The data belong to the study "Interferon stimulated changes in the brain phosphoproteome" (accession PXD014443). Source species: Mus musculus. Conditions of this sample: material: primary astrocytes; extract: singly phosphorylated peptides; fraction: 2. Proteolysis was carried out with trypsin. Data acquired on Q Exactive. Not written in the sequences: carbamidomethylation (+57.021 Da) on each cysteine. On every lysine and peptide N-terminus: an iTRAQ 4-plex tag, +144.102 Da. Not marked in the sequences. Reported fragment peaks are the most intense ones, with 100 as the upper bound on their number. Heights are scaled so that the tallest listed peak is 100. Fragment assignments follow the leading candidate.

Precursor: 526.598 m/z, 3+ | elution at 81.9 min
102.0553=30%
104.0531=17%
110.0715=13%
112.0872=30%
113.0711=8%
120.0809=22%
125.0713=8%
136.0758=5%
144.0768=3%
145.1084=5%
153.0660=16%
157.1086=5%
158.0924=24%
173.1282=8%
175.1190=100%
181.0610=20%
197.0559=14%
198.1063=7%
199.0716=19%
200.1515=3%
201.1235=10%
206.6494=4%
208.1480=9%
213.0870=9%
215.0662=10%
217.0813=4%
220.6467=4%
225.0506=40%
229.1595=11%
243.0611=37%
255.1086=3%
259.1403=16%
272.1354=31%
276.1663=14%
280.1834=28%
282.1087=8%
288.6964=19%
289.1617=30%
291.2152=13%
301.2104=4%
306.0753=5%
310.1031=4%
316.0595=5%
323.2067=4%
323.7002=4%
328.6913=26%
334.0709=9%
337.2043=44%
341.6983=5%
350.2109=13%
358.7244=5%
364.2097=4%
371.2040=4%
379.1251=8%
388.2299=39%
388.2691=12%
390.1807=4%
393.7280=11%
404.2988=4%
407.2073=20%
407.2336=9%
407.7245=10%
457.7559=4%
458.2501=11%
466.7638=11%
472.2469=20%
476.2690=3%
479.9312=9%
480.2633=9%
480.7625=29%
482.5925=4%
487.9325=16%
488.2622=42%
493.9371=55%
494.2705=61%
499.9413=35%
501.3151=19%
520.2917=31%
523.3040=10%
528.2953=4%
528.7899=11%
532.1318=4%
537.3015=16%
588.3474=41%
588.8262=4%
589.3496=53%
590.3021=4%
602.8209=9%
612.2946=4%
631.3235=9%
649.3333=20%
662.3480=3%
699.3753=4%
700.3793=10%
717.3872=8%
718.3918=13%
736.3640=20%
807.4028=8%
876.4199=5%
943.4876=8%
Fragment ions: 175.1190 (y1 +R); 276.1663 (y2 +T); 407.2073 (y3 +M); 520.2917 (y4 +L); 649.3333 (y5 +E); 736.3640 (y6 +S); 807.4028 (y7 +A); 301.2104 (b1 +R); 229.1595 (b2(2+) +R); 157.1086 (y1-H2O); 158.0924 (y1-NH3); 259.1403 (y2-NH3); 390.1807 (y3-NH3); 631.3235 (y5-H2O); 876.4199 (y8-H3PO4); 590.3021 (y10-H3PO4(2+)); 220.6467 (b2-NH3(2+)); 337.2043 (b4-H3PO4(2+)); 480.7625 (b7-H3PO4(2+)); 537.3015 (b8-H3PO4(2+)); 602.8209 (b9-H3PO4(2+)); 493.9371 (precursor-H3PO4(3+)); 102.0553 (imm(E)); 104.0531 (imm(M)); 112.0872 (imm(R-NH3)); 120.0809 (imm(F)); 145.1084 (tag ion); 494.2705 (precursor-H3PO4(3+) M+1)
Interpretation: RRFS(ph)ASELMTR, 99%
Calculated mass: 1576.7667 Da | Share of listed intensity explained: 40% | Cleavages seen: 9 of 10 | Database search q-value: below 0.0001 | Source protein: Rho guanine nucleotide exchange factor 19 (Arhgef19, Q8BWA8) | Protein positions: 192-202 | Observed mass: 1576.772 Da | Residues the ladder does not order: F3-S4